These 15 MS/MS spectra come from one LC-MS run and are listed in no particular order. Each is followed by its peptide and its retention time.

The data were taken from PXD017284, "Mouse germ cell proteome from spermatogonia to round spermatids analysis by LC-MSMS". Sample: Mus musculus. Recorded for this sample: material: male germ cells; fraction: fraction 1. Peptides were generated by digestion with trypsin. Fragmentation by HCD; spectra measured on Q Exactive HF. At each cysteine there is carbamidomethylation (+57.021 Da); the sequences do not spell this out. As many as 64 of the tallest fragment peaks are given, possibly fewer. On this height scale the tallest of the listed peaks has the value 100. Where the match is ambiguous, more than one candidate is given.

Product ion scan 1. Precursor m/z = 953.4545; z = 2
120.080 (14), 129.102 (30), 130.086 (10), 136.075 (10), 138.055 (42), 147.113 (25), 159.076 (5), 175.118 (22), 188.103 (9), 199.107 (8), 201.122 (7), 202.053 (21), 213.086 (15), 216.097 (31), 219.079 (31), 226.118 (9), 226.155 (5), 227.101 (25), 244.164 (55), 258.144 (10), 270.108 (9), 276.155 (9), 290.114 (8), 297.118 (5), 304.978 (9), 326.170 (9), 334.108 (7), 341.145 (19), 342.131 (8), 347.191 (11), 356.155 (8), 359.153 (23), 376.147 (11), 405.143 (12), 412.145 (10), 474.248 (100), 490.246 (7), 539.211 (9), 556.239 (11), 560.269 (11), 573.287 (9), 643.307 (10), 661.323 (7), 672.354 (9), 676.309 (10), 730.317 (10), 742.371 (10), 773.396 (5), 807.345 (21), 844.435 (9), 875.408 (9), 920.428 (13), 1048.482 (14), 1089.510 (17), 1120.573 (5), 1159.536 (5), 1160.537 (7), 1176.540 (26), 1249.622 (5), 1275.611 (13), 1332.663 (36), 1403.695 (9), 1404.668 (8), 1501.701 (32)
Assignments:
- 129.102: y1-H2O+
- 130.086: y1-NH3+
- 136.075: immonium Y
- 147.113: y1+
- 188.103: a2+
- 216.097: b2+
- 226.155: y2-H2O+
- 244.164: y2+
- 356.155: b4-H2O+
- 359.153: int(GTEA)
- 376.147: int(PDY)
- 556.239: b6-H2O+
- 560.269: int(PDYLA)
- 573.287: y5+
- 672.354: y6+
- 773.396: y7+
- 844.435: y8+
- 1120.573: y10+
- 1332.663: y12+
- 1403.695: y13+
Proposed sequence: NTGTEAPDYLATVDVDPK, 0.99
Apparently also in the isolation window: AM[Oxidation]ADPEVQQIMSDPAMR, charge 2, m/z 953.42; its peaks: y1+ 175.118, b2+ 219.079, b3+ 290.114, b4+ 405.143, y4+ 474.248, y6+ 676.309, y7+ 807.345, y8+ 920.428, y9+ 1048.482, y10+ 1176.540, y11+ 1275.611, y13+ 1501.701
Eluted at 60.3 min

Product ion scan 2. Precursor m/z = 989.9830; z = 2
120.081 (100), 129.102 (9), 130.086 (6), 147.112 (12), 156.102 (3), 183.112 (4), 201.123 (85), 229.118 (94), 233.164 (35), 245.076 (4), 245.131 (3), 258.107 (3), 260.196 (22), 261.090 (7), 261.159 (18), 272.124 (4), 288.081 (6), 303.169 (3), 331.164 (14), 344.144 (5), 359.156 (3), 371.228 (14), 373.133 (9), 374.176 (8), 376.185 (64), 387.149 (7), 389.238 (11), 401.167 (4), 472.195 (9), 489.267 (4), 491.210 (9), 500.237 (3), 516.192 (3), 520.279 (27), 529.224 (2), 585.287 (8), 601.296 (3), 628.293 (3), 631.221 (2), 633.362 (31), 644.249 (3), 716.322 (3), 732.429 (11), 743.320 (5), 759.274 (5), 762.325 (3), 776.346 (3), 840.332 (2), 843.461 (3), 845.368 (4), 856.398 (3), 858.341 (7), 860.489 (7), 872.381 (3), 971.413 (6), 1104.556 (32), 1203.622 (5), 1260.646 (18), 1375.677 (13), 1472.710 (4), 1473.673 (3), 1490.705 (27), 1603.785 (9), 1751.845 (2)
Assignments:
- 120.081: immonium F
- 129.102: y1-H2O+
- 130.086: y1-NH3+
- 147.112: y1+
- 201.123: a2+
- 229.118: b2+
- 233.164: int(IF-CO)
- 245.076: int(DE)
- 245.131: int(LM)
- 258.107: int(EQ)
- 260.196: y2+
- 261.090: int(ME)
- 261.159: int(IF)
- 272.124: int(DGV)
- 288.081: int(DDG)
- 344.144: int(LDD)
- 371.228: y3-H2O+
- 373.133: int(DEQ)
- 374.176: int(LME)
- 376.185: b3+
- 387.149: int(DDGV)
- 389.238: y3+
- 401.167: int(LDDG)
- 489.267: b4+
- 491.210: int(FLDD)
- 520.279: y4+
- 633.362: y5+
- 732.429: y6+
- 776.346: b7+
- 843.461: y7-NH3+
- 860.489: y7+
- 1104.556: y9+
- 1203.622: y10+
- 1260.646: y11+
- 1375.677: y12+
- 1473.673: y13-NH3+
- 1490.705: y13+
- 1603.785: y14+
Proposed sequence: DIFLDDGVDEQVLMELK, 0.99
Eluted at 83.5 min

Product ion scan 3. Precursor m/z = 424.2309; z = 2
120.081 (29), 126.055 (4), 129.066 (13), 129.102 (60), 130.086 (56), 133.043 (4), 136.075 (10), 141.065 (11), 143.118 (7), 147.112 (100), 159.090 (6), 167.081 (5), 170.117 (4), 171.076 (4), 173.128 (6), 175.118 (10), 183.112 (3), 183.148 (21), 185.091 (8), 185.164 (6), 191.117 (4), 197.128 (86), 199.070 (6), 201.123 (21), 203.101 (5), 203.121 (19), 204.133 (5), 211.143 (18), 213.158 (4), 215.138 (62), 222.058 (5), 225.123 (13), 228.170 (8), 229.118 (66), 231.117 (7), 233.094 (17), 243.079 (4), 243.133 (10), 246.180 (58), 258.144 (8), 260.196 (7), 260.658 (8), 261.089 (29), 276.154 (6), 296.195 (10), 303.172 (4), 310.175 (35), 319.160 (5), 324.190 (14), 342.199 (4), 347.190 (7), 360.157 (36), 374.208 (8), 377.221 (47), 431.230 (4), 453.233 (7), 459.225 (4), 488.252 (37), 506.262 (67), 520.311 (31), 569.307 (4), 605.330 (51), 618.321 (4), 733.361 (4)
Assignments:
- 129.102: y1-H2O+
- 130.086: y1-NH3+
- 147.112: y1+
- 185.164: int(LV-CO)
- 201.123: int(VE-CO)
- 203.121: int(MV-CO)
- 213.158: int(LV)
- 215.138: a2+
- 225.123: b2-H2O+
- 228.170: y2-H2O+
- 229.118: int(VE)
- 231.117: int(MV)
- 233.094: int(EM-CO)
- 243.079: int(EM-H2O)
- 243.133: b2+
- 246.180: y2+
- 261.089: int(EM)
- 303.172: y5++
- 324.190: b3-H2O+
- 342.199: b3+
- 360.157: int(VEM)
- 377.221: y3+
- 453.233: b4-H2O+
- 459.225: int(VEMV)
- 488.252: y4-H2O+
- 506.262: y4+
- 605.330: y5+
Proposed sequence: ELVEMVK, 0.99
Eluted at 37.6 min

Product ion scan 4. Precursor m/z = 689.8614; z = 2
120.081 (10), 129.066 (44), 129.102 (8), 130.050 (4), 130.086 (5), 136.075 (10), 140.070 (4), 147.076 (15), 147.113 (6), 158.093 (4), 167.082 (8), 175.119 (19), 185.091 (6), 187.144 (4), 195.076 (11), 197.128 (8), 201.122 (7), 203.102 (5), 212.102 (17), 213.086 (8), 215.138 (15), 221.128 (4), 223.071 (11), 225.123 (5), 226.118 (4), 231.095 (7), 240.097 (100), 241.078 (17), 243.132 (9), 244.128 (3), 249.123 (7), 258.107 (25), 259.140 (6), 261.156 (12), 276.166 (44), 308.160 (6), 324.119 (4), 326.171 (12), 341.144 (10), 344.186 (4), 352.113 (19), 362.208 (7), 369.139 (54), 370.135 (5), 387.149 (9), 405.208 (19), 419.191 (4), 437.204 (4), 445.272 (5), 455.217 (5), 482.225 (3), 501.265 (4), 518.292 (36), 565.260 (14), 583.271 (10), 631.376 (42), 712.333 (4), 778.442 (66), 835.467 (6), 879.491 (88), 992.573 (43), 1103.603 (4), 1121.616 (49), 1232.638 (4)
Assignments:
- 120.081: immonium F
- 158.093: y1-NH3+
- 175.119: y1+
- 187.144: int(LT-CO)
- 197.128: int(LT-H2O)
- 203.102: int(ET-CO)
- 213.086: int(ET-H2O)
- 215.138: int(LT)
- 221.128: int(TF-CO)
- 225.123: int(EL-H2O)
- 231.095: int(ET)
- 240.097: b2-H2O+
- 241.078: b2-NH3+
- 243.132: int(EL)
- 249.123: int(TF)
- 258.107: b2+
- 259.140: y2-NH3+
- 276.166: y2+
- 362.208: int(LTF)
- 369.139: b3-H2O+
- 387.149: b3+
- 405.208: y3+
- 482.225: b4-H2O+
- 501.265: y4-NH3+
- 518.292: y4+
- 583.271: b5-H2O+
- 631.376: y5+
- 778.442: y6+
- 879.491: y7+
- 992.573: y8+
- 1103.603: y9-H2O+
- 1121.616: y9+
- 1232.638: y10-NH3+
Proposed sequence: EQELTFLLETR, 0.99
Eluted at 75.7 min

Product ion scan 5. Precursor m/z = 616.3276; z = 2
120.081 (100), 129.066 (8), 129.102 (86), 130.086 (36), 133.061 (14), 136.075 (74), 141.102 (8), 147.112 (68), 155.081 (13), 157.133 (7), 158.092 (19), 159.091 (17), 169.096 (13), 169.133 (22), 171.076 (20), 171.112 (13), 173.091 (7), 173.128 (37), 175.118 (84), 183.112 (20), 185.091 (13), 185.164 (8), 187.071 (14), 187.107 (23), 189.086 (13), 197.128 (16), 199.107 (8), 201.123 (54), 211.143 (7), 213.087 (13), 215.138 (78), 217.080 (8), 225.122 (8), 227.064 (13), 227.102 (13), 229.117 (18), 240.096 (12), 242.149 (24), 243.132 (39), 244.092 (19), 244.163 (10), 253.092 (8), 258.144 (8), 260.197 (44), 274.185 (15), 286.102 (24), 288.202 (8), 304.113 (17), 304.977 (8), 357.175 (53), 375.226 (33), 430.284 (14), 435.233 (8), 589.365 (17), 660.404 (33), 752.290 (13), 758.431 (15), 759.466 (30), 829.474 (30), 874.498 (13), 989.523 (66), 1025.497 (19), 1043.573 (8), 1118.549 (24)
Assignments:
- 158.092: y1-NH3+
- 171.076: b2-H2O+
- 175.118: y1+
- 189.086: b2+
- 286.102: b3-H2O+
- 288.202: y2+
- 304.113: b3+
- 758.431: y6+
- 829.474: y7+
- 1043.573: y9+
Proposed sequence: STDVAELEVLR, 0.99
Eluted at 59.1 min

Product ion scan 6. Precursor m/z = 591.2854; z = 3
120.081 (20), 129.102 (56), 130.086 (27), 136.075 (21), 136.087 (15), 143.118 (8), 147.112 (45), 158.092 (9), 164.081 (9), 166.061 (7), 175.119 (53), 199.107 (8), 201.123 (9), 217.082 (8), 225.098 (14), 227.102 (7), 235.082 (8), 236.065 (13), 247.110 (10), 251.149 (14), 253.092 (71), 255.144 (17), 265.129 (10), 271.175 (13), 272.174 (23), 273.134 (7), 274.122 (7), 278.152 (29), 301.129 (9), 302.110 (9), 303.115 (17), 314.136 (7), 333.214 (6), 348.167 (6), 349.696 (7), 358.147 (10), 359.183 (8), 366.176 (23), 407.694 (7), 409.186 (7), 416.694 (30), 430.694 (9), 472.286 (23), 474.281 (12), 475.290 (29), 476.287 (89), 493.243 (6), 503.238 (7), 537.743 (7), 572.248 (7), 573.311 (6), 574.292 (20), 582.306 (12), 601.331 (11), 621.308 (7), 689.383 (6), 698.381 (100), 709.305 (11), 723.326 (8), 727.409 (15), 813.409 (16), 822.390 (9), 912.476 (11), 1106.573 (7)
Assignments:
- 136.075: immonium Y
- 158.092: y1-NH3+
- 175.119: y1+
- 199.107: int(PE-CO)
- 201.123: int(SI)
- 217.082: int(ES)
- 225.098: a2+
- 227.102: int(PE)
- 235.082: b2-H2O+
- 251.149: int(HL)
- 253.092: b2+
- 255.144: y2-NH3+
- 272.174: y2+
- 273.134: int(HY-CO)
- 301.129: int(HY)
- 314.136: int(PES)
- 348.167: b3-H2O+
- 349.696: y6++
- 366.176: b3+
- 409.186: int(GHVD)
- 430.694: b7++
- 472.286: y4+
- 503.238: b4+
- 537.743: b9++
- 601.331: y5+
- 698.381: y6+
- 723.326: b6+
- 813.409: y7+
- 912.476: y8+
- 1106.573: y10+
Proposed sequence: DHLHYGHVDPESIPR, 0.99
Eluted at 35.9 min

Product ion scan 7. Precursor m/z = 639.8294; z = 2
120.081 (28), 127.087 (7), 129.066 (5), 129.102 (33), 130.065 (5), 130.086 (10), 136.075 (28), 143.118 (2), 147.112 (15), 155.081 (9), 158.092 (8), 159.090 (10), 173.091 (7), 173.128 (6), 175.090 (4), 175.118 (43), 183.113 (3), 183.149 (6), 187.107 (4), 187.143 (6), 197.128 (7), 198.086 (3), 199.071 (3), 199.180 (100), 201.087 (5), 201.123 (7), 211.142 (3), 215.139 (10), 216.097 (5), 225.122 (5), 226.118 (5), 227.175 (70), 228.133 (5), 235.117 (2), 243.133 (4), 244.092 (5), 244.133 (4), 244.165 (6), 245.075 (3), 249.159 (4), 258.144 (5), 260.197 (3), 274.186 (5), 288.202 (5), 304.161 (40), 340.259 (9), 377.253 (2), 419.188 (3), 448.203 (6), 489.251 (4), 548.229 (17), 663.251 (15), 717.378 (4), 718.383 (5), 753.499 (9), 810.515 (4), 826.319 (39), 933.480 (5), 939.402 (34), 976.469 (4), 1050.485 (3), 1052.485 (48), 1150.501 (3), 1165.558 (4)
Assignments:
- 136.075: immonium Y
- 158.092: y1-NH3+
- 175.118: y1+
- 199.180: a2+
- 227.175: b2+
- 245.075: int(DE)
- 304.161: y2+
- 340.259: b3+
- 419.188: y3+
- 548.229: y4+
- 663.251: y5+
- 826.319: y6+
- 939.402: y7+
- 1052.485: y8+
Proposed sequence: IIILYDEDER, 0.99
Eluted at 55.7 min

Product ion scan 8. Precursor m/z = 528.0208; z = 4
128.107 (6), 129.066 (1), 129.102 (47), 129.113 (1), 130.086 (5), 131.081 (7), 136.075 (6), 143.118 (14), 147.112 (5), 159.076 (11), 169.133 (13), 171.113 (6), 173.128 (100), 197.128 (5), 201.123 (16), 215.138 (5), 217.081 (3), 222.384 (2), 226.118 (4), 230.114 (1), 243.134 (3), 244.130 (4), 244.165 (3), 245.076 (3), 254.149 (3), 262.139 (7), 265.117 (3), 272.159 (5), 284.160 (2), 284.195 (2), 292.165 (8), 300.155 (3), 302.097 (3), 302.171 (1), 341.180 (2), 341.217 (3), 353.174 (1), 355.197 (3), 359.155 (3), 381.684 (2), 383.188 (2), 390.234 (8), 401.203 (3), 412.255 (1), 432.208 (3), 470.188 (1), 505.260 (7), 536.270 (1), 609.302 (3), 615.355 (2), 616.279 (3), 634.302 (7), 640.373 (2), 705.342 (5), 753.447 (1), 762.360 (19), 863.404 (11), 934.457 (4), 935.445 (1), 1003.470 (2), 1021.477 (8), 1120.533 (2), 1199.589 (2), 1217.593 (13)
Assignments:
- 129.066: int(GA)
- 129.102: y1-H2O+
- 130.086: y1-NH3+
- 131.081: int(TG-CO)
- 136.075: immonium Y
- 143.118: int(GI-CO)
- 147.112: y1+
- 159.076: int(TG)
- 169.133: int(PV-CO)
- 171.113: int(GI)
- 173.128: a2+
- 197.128: int(PV)
- 201.123: b2+
- 215.138: int(LT)
- 217.081: int(ED-CO)
- 230.114: int(ATG)
- 243.134: int(IE)
- 244.130: y2-H2O+
- 245.076: int(ED)
- 254.149: int(LTG-H2O)
- 262.139: y2+
- 272.159: int(LTG)
- 284.160: b3-H2O+
- 292.165: int(YK)
- 300.155: int(GIE)
- 302.171: b3+
- 341.180: b4-H2O+
- 353.174: y6++
- 355.197: int(PVSA)
- 359.155: int(DKD)
- 381.684: y7++
- 390.234: y3+
- 401.203: int(TGIE)
- 412.255: int(KPVS)
- 432.208: y8++
- 505.260: y4+
- 609.302: y12++
- 634.302: y5+
- 705.342: y6+
- 762.360: y7+
- 863.404: y8+
- 1003.470: y10-H2O+
- 1021.477: y10+
- 1199.589: y12-H2O+
- 1217.593: y12+
Proposed sequence: SLTGIEYKPVSATGAEDKDK, 0.99
Eluted at 36.7 min

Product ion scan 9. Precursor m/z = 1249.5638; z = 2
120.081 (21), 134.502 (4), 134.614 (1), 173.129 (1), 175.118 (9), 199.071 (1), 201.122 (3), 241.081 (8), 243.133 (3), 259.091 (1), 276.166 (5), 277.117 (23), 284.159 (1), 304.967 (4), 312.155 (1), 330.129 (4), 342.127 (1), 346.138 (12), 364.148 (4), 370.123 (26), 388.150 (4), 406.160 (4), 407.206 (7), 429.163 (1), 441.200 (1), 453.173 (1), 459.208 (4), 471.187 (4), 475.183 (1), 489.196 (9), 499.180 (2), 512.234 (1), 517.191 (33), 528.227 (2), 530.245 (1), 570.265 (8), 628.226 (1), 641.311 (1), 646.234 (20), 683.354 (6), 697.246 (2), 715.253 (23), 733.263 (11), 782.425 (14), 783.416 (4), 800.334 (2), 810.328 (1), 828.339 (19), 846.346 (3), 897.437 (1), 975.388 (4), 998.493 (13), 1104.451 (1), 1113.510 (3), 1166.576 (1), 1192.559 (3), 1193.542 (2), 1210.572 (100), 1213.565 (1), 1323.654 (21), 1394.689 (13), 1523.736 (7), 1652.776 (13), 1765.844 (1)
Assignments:
- 120.081: immonium F
- 173.129: int(SI-CO)
- 175.118: y1+
- 201.122: int(SI)
- 241.081: b2+
- 243.133: int(IE)
- 259.091: int(EE)
- 276.166: y2+
- 277.117: int(EF)
- 330.129: int(EEA)
- 342.127: a3+
- 346.138: int(FES-H2O)
- 364.148: int(FES)
- 370.123: b3+
- 388.150: int(EEF-H2O)
- 406.160: int(EEF)
- 407.206: y3+
- 429.163: int(PDTD)
- 459.208: int(ESIE)
- 489.196: a4+
- 499.180: b4-H2O+
- 517.191: b4+
- 528.227: int(PDTDV)
- 570.265: y4+
- 628.226: b5-H2O+
- 641.311: int(PDTDVL)
- 646.234: b5+
- 683.354: y5+
- 715.253: b6-H2O+
- 733.263: b6+
- 782.425: y6+
- 828.339: b7-H2O+
- 846.346: b7+
- 897.437: y7+
- 975.388: b8+
- 998.493: y8+
- 1113.510: y9+
- 1192.559: y10-H2O+
- 1193.542: y10-NH3+
- 1210.572: y10+
- 1323.654: y11+
- 1394.689: y12+
- 1523.736: y13+
- 1652.776: y14+
- 1765.844: y15+
Proposed sequence: [Gln->pyro-Glu]-QEEFESIEEALPDTDVLYMTR, 0.99
Eluted at 86.1 min

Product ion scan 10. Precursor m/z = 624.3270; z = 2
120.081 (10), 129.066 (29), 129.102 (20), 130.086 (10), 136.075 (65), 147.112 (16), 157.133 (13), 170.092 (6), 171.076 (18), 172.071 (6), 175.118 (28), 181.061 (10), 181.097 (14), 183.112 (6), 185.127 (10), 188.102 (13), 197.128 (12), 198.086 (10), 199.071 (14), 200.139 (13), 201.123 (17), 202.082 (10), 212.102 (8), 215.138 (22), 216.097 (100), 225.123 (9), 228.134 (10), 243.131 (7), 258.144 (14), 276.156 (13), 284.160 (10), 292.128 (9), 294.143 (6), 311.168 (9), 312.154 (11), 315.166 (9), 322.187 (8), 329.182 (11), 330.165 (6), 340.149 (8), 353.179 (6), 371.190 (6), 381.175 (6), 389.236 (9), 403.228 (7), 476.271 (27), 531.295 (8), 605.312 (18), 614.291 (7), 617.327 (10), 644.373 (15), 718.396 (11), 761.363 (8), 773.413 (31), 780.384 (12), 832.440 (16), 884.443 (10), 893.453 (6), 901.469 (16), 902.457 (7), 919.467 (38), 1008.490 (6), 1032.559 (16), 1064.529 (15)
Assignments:
- 129.102: y1-H2O+
- 130.086: y1-NH3+
- 147.112: y1+
- 183.112: int(LS-H2O)
- 188.102: a2+
- 198.086: b2-H2O+
- 199.071: b2-NH3+
- 200.139: int(NL-CO)
- 201.123: int(LS)
- 202.082: int(SN)
- 215.138: int(LE-CO)
- 216.097: b2+
- 225.123: int(LE-H2O)
- 228.134: int(NL)
- 243.131: int(LE)
- 258.144: y2-H2O+
- 276.156: y2+
- 311.168: b3-H2O+
- 312.154: b3-NH3+
- 315.166: int(NLS)
- 329.182: b3+
- 330.165: int(LES)
- 389.236: y3+
- 476.271: y4+
- 605.312: y5+
- 718.396: y6+
- 832.440: y7+
- 901.469: y8-H2O+
- 919.467: y8+
- 1032.559: y9+
Proposed sequence: TNLSNLESLEK, 0.99
Eluted at 51.1 min

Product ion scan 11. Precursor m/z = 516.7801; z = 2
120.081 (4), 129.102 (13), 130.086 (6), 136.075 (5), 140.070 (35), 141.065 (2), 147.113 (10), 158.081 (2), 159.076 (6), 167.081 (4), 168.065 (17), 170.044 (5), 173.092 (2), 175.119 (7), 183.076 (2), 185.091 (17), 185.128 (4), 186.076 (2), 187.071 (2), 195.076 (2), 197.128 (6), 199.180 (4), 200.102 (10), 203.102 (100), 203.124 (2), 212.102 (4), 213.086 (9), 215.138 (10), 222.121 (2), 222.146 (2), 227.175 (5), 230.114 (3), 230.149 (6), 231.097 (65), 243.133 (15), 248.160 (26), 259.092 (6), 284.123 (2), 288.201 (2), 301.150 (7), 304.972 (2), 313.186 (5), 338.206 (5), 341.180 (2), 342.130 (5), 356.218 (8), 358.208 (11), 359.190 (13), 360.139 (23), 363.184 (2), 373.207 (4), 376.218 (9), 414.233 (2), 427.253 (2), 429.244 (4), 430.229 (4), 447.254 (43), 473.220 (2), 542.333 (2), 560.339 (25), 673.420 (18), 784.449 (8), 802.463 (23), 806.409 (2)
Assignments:
- 129.102: y1-H2O+
- 130.086: y1-NH3+
- 147.113: y1+
- 185.128: int(IA)
- 199.180: int(LI-CO)
- 200.102: int(AQ)
- 203.102: a2+
- 212.102: int(QT-H2O)
- 213.086: b2-H2O+
- 215.138: int(EL-CO)
- 227.175: int(LI)
- 230.114: int(QT)
- 230.149: y2-H2O+
- 231.097: b2+
- 243.133: int(EL)
- 248.160: y2+
- 259.092: int(EE)
- 301.150: int(AQT)
- 313.186: int(IAQ)
- 338.206: int(ELI-H2O)
- 342.130: b3-H2O+
- 356.218: int(ELI)
- 358.208: y3-H2O+
- 359.190: y3-NH3+
- 360.139: b3+
- 376.218: y3+
- 414.233: int(IAQT)
- 427.253: int(ELIA)
- 429.244: y4-H2O+
- 430.229: y4-NH3+
- 447.254: y4+
- 473.220: b4+
- 542.333: y5-H2O+
- 560.339: y5+
- 673.420: y6+
- 784.449: y7-H2O+
- 802.463: y7+
Proposed sequence: TEELIAQTK, 0.99
Eluted at 24.6 min

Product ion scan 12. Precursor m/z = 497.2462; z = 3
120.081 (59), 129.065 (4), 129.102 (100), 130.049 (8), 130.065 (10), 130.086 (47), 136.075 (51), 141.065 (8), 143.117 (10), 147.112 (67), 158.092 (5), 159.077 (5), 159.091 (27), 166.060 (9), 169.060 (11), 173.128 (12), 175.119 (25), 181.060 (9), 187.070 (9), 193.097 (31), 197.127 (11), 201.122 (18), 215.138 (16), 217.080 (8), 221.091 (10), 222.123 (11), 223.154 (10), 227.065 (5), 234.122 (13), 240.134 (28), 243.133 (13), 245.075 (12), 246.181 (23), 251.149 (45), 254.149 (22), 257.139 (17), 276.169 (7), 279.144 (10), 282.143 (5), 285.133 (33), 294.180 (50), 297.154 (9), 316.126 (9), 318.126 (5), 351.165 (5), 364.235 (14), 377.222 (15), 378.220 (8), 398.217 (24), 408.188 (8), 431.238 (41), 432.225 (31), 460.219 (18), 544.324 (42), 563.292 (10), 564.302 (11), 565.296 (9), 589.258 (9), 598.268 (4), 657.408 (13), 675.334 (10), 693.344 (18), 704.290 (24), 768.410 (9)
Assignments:
- 120.081: immonium F
- 129.102: y1-H2O+
- 130.086: y1-NH3+
- 136.075: immonium Y
- 147.112: y1+
- 222.123: b2-H2O+
- 240.134: b2+
- 276.169: y2-H2O+
- 279.144: b3-H2O+
- 294.180: y2+
- 297.154: b3+
- 364.235: int(ILH)
- 398.217: int(LHF)
- 431.238: y3+
- 432.225: a4+
- 460.219: b4+
- 544.324: y4+
- 589.258: b5+
- 657.408: y5+
- 704.290: b6+
Proposed sequence: [Gln->pyro-Glu]-QKGYEDEILHFK, 0.99
Eluted at 60.1 min

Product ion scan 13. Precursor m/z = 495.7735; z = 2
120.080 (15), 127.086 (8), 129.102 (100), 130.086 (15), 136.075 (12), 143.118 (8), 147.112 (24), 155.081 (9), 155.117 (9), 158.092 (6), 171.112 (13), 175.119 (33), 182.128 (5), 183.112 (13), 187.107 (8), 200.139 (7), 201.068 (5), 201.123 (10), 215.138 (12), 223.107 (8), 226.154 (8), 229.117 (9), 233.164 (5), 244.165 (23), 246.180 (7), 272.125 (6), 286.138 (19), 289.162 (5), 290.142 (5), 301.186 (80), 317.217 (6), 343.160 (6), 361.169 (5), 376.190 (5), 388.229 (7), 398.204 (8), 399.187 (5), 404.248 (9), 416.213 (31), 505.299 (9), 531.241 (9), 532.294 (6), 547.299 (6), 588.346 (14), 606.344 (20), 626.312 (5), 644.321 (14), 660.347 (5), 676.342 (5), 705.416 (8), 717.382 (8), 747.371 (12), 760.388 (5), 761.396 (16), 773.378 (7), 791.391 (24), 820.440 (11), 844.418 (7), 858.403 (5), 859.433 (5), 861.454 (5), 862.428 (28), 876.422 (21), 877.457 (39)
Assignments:
- 129.102: y1-H2O+
- 130.086: y1-NH3+
- 143.118: a2+
- 147.112: y1+
- 171.112: b2+
- 246.180: y2+
- 272.125: int(GDV)
- 286.138: b3+
- 317.217: y3+
- 361.169: int(TTSA)
- 404.248: y4+
- 505.299: y5+
- 606.344: y6+
- 705.416: y7+
- 820.440: y8+
- 877.457: y9+
Proposed sequence: IGDVTTSAVK, 0.99
Eluted at 23.2 min

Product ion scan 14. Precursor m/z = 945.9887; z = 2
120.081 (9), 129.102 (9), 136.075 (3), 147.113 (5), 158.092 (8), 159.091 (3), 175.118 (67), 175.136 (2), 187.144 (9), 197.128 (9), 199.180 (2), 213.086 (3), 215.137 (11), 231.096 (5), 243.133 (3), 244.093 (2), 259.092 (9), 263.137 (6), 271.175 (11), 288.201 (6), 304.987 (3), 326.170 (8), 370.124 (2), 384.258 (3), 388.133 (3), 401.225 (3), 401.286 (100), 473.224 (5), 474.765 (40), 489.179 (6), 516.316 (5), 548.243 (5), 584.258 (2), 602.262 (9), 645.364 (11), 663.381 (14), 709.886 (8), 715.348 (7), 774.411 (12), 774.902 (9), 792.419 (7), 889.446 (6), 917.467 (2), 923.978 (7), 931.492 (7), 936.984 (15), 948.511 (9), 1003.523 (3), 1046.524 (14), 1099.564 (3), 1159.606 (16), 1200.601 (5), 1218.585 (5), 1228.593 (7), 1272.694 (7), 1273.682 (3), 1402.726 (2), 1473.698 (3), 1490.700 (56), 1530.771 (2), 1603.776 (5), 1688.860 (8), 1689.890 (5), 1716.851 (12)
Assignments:
- 120.081: immonium F
- 158.092: y1-NH3+
- 175.118: y1+
- 187.144: a2+
- 197.128: b2-H2O+
- 213.086: int(TE-H2O)
- 215.137: b2+
- 231.096: int(TE)
- 243.133: int(EL)
- 259.092: int(EE)
- 271.175: y2-NH3+
- 288.201: y2+
- 326.170: b3-H2O+
- 370.124: int(EEE-H2O)
- 384.258: y3-NH3+
- 388.133: int(EEE)
- 401.286: y3+
- 473.224: b4+
- 474.765: y7++
- 489.179: int(TEEE)
- 516.316: y4+
- 548.243: int(DREF)
- 584.258: b5-H2O+
- 602.262: b5+
- 645.364: y10++
- 663.381: y5+
- 709.886: y11++
- 715.348: b6+
- 774.411: y12++
- 792.419: y6+
- 889.446: y14++
- 931.492: y7-NH3+
- 936.984: p-H2O++
- 948.511: y7+
- 1046.524: y8-NH3+
- 1099.564: b9+
- 1159.606: y9-NH3+
- 1200.601: a10+
- 1228.593: b10+
- 1272.694: y10-NH3+
- 1473.698: b12-NH3+
- 1490.700: b12+
- 1530.771: y12-NH3+
- 1603.776: b13+
- 1688.860: a14+
- 1716.851: b14+
Proposed sequence: LTEEELLDREFDLLR, 0.99
Eluted at 80.0 min

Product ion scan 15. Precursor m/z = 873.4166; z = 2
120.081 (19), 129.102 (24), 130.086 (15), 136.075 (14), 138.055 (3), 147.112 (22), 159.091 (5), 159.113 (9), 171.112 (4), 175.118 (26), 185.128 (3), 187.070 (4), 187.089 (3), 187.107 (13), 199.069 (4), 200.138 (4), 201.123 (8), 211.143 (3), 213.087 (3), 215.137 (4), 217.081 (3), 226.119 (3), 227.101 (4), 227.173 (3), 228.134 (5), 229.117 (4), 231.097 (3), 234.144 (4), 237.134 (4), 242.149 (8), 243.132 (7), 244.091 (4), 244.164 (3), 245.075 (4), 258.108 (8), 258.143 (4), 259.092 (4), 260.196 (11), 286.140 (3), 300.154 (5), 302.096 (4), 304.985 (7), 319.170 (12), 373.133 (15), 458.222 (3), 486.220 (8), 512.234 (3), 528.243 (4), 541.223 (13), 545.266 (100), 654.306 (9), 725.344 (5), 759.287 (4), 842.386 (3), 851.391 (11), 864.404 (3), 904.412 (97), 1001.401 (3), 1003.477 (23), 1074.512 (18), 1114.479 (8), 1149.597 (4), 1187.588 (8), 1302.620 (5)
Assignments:
- 120.081: immonium F
- 159.113: a2+
- 171.112: int(VA)
- 175.118: y1+
- 185.128: int(LA)
- 187.070: int(GE)
- 187.107: b2+
- 201.123: int(DL-CO)
- 213.087: int(DP)
- 217.081: int(ED-CO)
- 227.101: int(PE)
- 228.134: int(VAG)
- 229.117: int(DL)
- 245.075: int(ED)
- 258.108: int(AGE)
- 258.143: b3+
- 300.154: int(DLA)
- 302.096: int(GED)
- 319.170: y3+
- 373.133: int(AGED)
- 528.243: y5-NH3+
- 541.223: b6-H2O+
- 545.266: y5+
- 654.306: b7-H2O+
- 725.344: b8-H2O+
- 864.404: p-H2O++
- 904.412: y8+
- 1003.477: y9+
- 1074.512: y10+
- 1187.588: y11+
- 1302.620: y12+
Proposed sequence: SVAGEDLAVPFDPEGSR, 0.99
Eluted at 64.9 min